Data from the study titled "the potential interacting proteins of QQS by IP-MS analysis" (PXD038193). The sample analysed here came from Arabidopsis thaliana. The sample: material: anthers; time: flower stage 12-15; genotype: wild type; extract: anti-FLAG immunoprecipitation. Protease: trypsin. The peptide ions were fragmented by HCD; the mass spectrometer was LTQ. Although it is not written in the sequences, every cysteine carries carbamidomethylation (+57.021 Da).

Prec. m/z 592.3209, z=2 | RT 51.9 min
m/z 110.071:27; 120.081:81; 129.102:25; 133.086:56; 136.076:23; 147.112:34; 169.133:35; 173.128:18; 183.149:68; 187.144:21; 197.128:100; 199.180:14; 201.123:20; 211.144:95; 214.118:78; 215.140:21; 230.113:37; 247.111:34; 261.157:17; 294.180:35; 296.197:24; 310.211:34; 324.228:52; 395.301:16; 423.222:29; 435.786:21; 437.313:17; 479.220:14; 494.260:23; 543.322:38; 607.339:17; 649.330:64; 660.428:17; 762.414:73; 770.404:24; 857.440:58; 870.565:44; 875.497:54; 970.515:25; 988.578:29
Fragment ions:
120.081 immonium F
214.118 b3
857.440 y7
294.180 y2
147.112 y1
423.222 y3
129.102 y1-H2O
970.515 y8
770.404 y6
136.076 immonium Y
494.260 y4
607.339 y5
Possible peptides:
- GGVLSYLAEFK (0.99)
Modified residues: none; Formula: C56H86N12O16; Bond coverage: 8 of 10; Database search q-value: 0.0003